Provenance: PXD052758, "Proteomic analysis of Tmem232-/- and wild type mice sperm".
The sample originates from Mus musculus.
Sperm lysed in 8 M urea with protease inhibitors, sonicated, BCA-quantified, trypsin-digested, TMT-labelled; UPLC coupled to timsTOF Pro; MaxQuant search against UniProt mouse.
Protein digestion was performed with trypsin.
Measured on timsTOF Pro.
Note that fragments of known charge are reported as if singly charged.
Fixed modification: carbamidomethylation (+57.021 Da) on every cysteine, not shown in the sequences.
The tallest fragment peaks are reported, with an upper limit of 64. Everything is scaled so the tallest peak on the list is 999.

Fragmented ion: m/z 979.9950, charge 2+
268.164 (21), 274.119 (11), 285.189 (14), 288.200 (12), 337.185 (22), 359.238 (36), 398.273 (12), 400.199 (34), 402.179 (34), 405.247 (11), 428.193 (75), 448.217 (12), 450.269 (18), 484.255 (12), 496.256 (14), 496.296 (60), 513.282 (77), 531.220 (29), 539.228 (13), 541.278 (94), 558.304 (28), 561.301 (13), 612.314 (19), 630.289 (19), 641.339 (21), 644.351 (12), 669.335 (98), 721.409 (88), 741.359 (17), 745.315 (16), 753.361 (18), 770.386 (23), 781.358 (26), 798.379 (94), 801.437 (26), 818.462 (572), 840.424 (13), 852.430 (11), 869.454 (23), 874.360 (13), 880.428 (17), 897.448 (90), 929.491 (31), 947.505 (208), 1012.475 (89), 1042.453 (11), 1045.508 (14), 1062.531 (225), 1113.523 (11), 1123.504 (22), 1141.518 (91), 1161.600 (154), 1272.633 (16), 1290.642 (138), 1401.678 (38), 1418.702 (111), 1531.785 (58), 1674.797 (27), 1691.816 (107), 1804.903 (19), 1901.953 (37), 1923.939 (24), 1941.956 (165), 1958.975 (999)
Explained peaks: [(288.200, "y2"), (359.238, "y3"), (496.296, "y4"), (721.409, "y6"), (818.462, "y7"), (947.505, "y8"), (1062.531, "y9"), (1161.600, "y10"), (1290.642, "y11"), (1418.702, "y12"), (1531.785, "y13"), (1691.816, "y14"), (1804.903, "y15"), (1901.953, "y16"), (268.164, "b3"), (428.193, "b4"), (541.278, "b5"), (669.335, "b6"), (798.379, "b7"), (897.448, "b8"), (1012.475, "b9"), (1141.518, "b10"), (801.437, "y7-NH3"), (929.491, "y8-H2O"), (1045.508, "y9-NH3"), (1272.633, "y11-H2O"), (1401.678, "y12-NH3"), (1674.797, "y14-NH3"), (781.358, "b7-NH3"), (880.428, "b8-NH3"), (1123.504, "b10-H2O"), (400.199, "a4"), (513.282, "a5"), (641.339, "a6"), (770.386, "a7"), (869.454, "a8"), (1113.523, "a10"), (1958.975, "parent"), (274.119, "internal-LC"), (402.179, "internal-CLQ"), (484.255, "internal-PLCL"), (531.220, "internal-CLQE"), (612.314, "internal-PLCLQ"), (644.351, "internal-PPQHAL"), (741.359, "internal-PLCLQE")]
What it could be:
1. GPLCLQEVDEPPQHALR (confident)
Share of listed intensity explained: 90%
Bond coverage: 14 of 16
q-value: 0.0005
Species: Mus musculus
Measured neutral mass: 1957.975 Da
Peptide ends: one end was not made by the enzyme
Order not fixed by the main ion series: P12-Q13, L16-R17